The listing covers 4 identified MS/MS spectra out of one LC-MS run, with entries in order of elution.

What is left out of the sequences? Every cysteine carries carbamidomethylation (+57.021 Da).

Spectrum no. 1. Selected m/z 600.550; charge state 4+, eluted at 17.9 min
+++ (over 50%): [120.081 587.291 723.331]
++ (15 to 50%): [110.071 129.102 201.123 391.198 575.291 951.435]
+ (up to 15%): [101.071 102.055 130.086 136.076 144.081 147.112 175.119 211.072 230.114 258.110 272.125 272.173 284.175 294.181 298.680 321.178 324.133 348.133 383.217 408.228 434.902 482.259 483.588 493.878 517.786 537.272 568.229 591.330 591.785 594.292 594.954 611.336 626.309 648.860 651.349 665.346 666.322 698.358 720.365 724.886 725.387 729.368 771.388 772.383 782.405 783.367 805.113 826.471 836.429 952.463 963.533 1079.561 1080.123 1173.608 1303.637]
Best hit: (ac)-DAHKSEVAHRFKDLGEENFK
Reliability: 0.90
Theoretical neutral mass: 2398.1666 Da
Bond coverage: 10 of 19
Neutral mass: 2398.171 Da
Fragment matches:
ion	m/z
E immonium	102.055
H immonium	110.071
F immonium	120.081
y1-H2O+	129.102
y1-NH3+	130.086
y1+	147.112
b2-H2O+	211.072
y2+	294.181
b3-H2O+	348.133
y3-NH3+	391.198
y3+	408.228
b12+++	483.588
y4+	537.272
b10++	587.291
y5+	666.322
y6+	723.331
b12++	724.886
b12++ isotope	725.387
b13++	782.405
y7+	836.429
y8+	951.435
y9+	1079.561
b11-NH3+	1303.637

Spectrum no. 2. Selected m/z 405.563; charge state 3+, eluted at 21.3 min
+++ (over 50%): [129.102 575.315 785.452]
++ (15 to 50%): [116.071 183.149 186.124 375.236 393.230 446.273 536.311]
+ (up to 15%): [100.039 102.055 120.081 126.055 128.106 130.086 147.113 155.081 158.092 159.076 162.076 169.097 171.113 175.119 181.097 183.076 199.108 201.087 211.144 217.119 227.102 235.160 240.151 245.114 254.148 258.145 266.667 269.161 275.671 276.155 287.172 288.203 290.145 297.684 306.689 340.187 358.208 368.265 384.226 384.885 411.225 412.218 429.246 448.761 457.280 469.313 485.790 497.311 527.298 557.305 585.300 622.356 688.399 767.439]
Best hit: (ac)-TTGKPIEASIR
Reliability: 0.99
Theoretical neutral mass: 1213.6667 Da
Bond coverage: 10 of 10
Neutral mass: 1213.667 Da
Fragment matches:
ion	m/z
E immonium	102.055
a1+	116.071
y1-NH3+	158.092
internal TG	159.076
y1+	175.119
internal EA-H2O	183.076
internal PI-CO	183.149
internal GK	186.124
internal EA	201.087
internal PI	211.144
a2+	217.119
b2-H2O+	227.102
b2+	245.114
internal TGK-H2O	269.161
internal TGK	287.172
y2+	288.203
internal PIE	340.187
y3-NH3+	358.208
y3+	375.236
y7-H2O++	384.226
y7++	393.230
internal PIEA	411.225
b4-H2O+	412.218
y4-NH3+	429.246
y4+	446.273
y8-NH3++	448.761
y8++	457.280
y9++	485.790
y10++	536.311
y5-H2O+	557.305
y5+	575.315
b6-H2O+	622.356
y6+	688.399
y7-H2O+	767.439
y7+	785.452

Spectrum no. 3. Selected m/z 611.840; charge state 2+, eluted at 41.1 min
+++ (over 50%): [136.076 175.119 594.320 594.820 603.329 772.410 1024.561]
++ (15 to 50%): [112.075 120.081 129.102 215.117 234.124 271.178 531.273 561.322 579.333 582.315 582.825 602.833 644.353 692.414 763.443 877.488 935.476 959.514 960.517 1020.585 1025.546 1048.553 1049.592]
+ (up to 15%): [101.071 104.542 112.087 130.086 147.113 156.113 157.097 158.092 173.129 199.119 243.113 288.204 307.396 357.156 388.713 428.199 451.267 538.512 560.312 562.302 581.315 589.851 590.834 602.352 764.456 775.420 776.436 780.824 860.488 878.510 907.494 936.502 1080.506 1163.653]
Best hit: (ac)-RFNALQYLR
Reliability: 0.99
Theoretical neutral mass: 1221.6618 Da
Bond coverage: 8 of 8
Neutral mass: 1221.665 Da
Fragment matches:
ion	m/z
Q immonium	101.071
R-NH3 immonium	112.087
F immonium	120.081
Y immonium	136.076
y1-NH3+	158.092
y1+	175.119
b1+	199.119
y2-NH3+	271.178
y2+	288.204
y3+	451.267
b4+	531.273
y4-NH3+	562.302
y4+	579.333
precursor-H2O++	602.833
precursor-NH3++	603.329
b5+	644.353
y5+	692.414
y6+	763.443
b6+	772.410
y7+	877.488
b7+	935.476
y8+	1024.561
b8+	1048.553

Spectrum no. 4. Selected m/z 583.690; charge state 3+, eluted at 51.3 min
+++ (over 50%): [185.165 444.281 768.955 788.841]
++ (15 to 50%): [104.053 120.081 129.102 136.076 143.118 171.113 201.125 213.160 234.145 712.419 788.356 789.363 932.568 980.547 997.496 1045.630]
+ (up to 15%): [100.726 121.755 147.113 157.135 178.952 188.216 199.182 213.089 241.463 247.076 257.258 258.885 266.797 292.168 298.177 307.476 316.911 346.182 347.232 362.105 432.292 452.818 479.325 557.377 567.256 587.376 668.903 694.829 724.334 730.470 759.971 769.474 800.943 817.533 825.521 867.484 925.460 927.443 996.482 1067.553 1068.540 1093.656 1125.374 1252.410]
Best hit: VILSYKLDFLIPLSK
Reliability: 0.99
Theoretical neutral mass: 1748.0488 Da
Bond coverage: 11 of 14
Neutral mass: 1748.048 Da
Fragment matches:
ion	m/z
F immonium	120.081
y1-H2O+	129.102
Y immonium	136.076
y1+	147.113
a2+	185.165
internal LS	201.125
b2+	213.160
y2+	234.145
internal YK	292.168
internal PLS	298.177
y3+	347.232
y4+	444.281
y5+	557.377
y10++	587.376
y11++	668.903
y12++	712.419
y13++	768.955
b7+	817.533
y9+	1045.630

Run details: The sample comes from Homo sapiens. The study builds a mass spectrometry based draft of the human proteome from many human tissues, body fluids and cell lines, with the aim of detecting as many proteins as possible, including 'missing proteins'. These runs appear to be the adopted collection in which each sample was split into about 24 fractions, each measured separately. The digestion used trypsin. Frag. method: HCD.